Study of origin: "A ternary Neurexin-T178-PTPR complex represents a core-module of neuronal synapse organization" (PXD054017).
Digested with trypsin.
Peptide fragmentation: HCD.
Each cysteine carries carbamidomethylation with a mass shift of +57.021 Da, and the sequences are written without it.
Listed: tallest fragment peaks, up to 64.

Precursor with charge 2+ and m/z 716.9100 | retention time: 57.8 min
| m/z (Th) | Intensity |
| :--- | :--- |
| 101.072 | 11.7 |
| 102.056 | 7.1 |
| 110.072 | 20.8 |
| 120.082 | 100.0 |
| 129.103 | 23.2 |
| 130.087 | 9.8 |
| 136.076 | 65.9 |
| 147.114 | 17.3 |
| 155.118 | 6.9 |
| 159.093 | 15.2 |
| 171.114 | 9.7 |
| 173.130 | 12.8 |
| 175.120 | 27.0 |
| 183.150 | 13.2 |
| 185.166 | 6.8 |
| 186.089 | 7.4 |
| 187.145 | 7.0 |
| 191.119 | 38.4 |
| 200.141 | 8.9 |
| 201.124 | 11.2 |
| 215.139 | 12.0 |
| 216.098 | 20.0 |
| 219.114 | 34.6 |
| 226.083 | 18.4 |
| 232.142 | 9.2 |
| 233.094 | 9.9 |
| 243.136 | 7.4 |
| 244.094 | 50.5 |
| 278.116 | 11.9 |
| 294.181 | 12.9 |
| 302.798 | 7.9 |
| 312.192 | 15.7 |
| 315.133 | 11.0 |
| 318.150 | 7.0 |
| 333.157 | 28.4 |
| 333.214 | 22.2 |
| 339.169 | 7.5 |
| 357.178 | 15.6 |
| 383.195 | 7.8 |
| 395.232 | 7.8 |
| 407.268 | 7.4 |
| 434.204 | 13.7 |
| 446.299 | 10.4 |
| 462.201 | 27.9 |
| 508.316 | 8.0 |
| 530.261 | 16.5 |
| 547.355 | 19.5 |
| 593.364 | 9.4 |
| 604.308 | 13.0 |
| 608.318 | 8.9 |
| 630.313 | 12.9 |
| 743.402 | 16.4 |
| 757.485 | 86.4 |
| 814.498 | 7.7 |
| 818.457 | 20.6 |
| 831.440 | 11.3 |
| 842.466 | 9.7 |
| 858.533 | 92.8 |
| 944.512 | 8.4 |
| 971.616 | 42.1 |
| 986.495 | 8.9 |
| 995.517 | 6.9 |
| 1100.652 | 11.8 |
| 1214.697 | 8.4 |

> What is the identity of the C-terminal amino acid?
Lysine, written K.

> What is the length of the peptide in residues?
It has 13 residues.

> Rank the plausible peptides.
- FANEITPITISVK, almost certain, 99%

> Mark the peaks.
  147.114 y1
  333.214 y3
  446.299 y4
  757.485 y7
  858.533 y8
  971.616 y9
  1100.652 y10
  1214.697 y11
  219.114 b2
  333.157 b3
  462.201 b4
  129.103 y1-H2O
  130.087 y1-NH3
  191.119 a2
  434.204 a4
  173.130 internal IS-CO
  186.089 internal AN
  187.145 internal IT-CO
  201.124 internal IS
  215.139 internal IT
  216.098 internal NE-CO
  226.083 internal NE-H2O
  243.136 internal EI
  244.094 internal NE
  294.181 internal ITP-H2O
  312.192 internal ITP
  315.133 internal ANE
  339.169 internal NEI-H2O
  357.178 internal NEI
  102.056 imm(E)
  120.082 imm(F)

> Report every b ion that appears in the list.
b2, b3 and b4.